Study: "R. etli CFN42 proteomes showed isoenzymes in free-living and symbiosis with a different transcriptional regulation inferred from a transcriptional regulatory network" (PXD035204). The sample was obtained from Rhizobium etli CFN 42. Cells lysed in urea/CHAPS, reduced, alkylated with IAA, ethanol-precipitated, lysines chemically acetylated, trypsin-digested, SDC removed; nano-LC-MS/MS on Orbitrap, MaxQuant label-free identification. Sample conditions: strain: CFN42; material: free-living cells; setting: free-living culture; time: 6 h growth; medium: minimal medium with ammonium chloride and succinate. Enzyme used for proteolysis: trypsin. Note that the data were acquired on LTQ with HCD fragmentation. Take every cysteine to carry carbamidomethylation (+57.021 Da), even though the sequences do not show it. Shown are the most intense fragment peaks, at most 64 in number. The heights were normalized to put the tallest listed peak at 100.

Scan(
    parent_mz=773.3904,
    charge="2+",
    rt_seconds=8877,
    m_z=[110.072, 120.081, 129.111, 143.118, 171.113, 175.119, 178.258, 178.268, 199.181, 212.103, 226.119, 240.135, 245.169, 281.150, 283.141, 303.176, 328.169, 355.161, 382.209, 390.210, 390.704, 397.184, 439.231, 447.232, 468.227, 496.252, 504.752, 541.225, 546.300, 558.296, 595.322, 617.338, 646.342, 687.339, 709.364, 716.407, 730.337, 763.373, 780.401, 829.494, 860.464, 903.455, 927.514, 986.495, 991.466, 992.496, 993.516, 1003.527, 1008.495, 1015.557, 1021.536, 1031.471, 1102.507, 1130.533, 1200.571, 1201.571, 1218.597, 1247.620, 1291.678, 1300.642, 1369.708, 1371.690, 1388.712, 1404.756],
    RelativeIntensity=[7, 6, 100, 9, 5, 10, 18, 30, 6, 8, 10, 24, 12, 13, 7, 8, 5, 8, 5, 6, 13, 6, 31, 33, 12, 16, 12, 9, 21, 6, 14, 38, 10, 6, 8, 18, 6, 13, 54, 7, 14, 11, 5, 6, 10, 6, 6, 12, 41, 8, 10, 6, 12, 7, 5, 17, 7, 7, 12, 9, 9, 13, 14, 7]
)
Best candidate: NPANVVNAPMVGTVY, probability 98%
Explained intensity: 23%
Organism: Rhizobium etli
Neutral mass: 1544.766 Da
Specificity: one end was not made by the enzyme
Order not shown by the fragments: N1-P2, P9-M10, V11-T13, V14-Y15
Fragment ions: 281.15 = y2, 212.10 = b2, 283.14 = b3, 397.18 = b4, 496.25 = b5, 595.32 = b6, 709.36 = b7, 780.40 = b8, 1008.50 = b10, 763.37 = b8-NH3, 991.47 = b10-NH3, 1247.62 = b13-H2O, 328.17 = int(PMV), 382.21 = int(PANV)